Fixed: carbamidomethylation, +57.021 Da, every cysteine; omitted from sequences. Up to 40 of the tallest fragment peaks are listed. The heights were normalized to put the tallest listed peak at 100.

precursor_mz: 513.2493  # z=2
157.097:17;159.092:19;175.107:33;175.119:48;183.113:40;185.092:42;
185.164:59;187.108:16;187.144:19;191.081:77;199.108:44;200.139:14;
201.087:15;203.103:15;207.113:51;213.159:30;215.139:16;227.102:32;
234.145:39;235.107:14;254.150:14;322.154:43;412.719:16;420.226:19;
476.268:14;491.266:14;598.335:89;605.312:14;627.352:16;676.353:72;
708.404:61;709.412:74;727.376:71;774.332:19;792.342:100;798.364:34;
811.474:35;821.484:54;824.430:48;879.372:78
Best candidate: YWAEELSK
Probability correct: 0.99
Calculated monoisotopic mass: 1024.4866 Da | Precursor mass error: -2.4 ppm | Explained intensity: 26% | Cleavages seen: 5 of 7 | Residues the ladder does not order: Y1-W2, E5-L6
Assigned peaks: y2 (234.145); y4 (476.268); y5 (605.312); y6 (676.353); b6 (792.342); b7 (879.372); b6-H2O (774.332); a2 (322.154); Imm-W (159.092)

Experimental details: Digestion enzyme: trypsin. The instrument in this experiment was Q Exactive.